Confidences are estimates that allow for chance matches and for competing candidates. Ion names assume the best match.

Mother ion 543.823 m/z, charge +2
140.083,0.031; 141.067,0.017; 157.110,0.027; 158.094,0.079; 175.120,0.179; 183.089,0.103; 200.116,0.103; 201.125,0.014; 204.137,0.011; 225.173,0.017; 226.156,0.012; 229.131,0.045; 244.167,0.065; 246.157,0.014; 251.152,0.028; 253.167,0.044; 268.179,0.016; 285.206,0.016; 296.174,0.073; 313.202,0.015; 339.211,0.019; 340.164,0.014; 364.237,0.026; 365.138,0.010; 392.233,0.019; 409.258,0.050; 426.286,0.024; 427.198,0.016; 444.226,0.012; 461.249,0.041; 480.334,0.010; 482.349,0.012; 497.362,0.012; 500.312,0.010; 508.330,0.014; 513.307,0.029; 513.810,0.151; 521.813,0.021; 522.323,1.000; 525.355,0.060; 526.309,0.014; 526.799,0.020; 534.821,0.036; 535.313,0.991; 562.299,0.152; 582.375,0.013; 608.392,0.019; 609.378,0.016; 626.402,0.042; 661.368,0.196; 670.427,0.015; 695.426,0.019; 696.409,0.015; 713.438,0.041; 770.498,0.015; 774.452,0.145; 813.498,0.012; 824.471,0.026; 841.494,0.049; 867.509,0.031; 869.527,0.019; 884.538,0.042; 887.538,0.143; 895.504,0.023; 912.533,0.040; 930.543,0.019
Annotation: y(1) +R (175.120) | y(2) +A (246.157) | y(4) +SQ (461.249) | y(5) +T (562.299) | y(6) +V (661.368) | y(7) +L (774.452) | y(8) +L (887.538) | b(1) +[Carbamyl]-R (200.116) | b(2) +L (313.202) | b(3) +L (426.286) | b(4) +V (525.355) | b(5) +T (626.402) | b(6) +S (713.438) | b(7) +Q (841.494) | b(8) +A (912.533) | y(1)-H2O (157.110) | y(1)-NH3 (158.094) | y(2)-NH3 (229.131) | y(4)-NH3 (444.226) | y(8)-H2O (869.527) | b(2)-NH3 (296.174) | b(3)-NH3 (409.258) | b(4)-NH3 (508.330) | b(5)-H2O (608.392) | b(5)-NH3 (609.378) | b(6)-H2O (695.426) | b(6)-NH3 (696.409) | b(7)-NH3 (824.471) | b(8)-NH3 (895.504) | a(2) (285.206) | a(4) (497.362) | a(7) (813.498) | a(8) (884.538) | parent-H2O++ (534.821) | parent-NH3++ (535.313) | internal VT (201.125)
What it could be:
- [Carbamyl]-RLLVTSQAR - 0.90
Modifications: carbamylation on the N-terminus; Chemical formula: C45H83N17O14; Share of listed intensity explained: 61%

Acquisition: Enzyme: trypsin. Note that the data were acquired on Orbitrap Exploris 480 with HCD fragmentation.